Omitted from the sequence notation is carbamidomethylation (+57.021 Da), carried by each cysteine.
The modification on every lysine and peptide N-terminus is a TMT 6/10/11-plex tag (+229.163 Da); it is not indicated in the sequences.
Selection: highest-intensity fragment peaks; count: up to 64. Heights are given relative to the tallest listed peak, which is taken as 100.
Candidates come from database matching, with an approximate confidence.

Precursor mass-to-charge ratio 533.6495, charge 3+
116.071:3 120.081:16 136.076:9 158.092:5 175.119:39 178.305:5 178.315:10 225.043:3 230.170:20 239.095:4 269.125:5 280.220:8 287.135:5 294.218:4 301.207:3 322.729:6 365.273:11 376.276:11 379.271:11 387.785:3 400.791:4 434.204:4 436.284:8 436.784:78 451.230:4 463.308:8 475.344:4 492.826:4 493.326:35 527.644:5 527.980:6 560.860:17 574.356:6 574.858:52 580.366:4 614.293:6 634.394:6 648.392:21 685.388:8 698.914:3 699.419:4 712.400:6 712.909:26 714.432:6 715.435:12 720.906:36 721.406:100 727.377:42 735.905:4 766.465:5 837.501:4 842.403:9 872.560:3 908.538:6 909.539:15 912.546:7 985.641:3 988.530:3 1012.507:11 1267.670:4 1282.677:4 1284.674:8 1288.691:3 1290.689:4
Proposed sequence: KGIDLYFER 99%
Modifications: only the fixed ones | Formula: C69[13C]8H121N15[15N]2O19 | Error: +2.1 ppm | Explained intensity: 53% | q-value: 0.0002 | Order taken from the database: none
Fragment ions:
- Imm-F, 120.081
- Imm-Y, 136.076
- y1-NH3, 158.092
- y1, 175.119
- tag ion, 230.170
- y2-NH3, 287.135
- b1^2+, 294.218
- b2^2+, 322.729
- b3^2+, 379.271
- y3-NH3, 434.204
- b4^2+, 436.784
- y3, 451.230
- b5^2+, 493.326
- precursor-H2O^3+, 527.644
- precursor-H2O^3+ isotope, 527.980
- b6^2+, 574.858
- y4, 614.293
- b7^2+, 648.392
- b8^2+, 712.909
- y5, 727.377
- y6, 842.403
- b4, 872.560
- b5, 985.641
- y8, 1012.507

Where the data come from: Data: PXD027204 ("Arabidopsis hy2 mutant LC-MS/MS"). Sampled organism(s): Arabidopsis thaliana. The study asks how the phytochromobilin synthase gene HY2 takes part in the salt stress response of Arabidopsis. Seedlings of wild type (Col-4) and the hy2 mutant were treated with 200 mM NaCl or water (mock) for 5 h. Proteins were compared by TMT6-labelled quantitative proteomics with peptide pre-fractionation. Seedlings lysed in urea/SDS buffer, FASP digestion, TMT6 labelling, offline pre-fractionation on Ultimate 3000, nano-LC-MS/MS on Orbitrap Fusion Lumos with EASY-nLC; Proteome Discoverer 2.1 and Scaffold Q+. Conditions of this sample: strain: Col-4; material: seedlings; genotype: wild type; medium: half-strength Murashige and Skoog, 1% sucrose, agar; fraction: 5. The protease used was trypsin. Note that the data were acquired on Orbitrap Fusion Lumos with HCD fragmentation.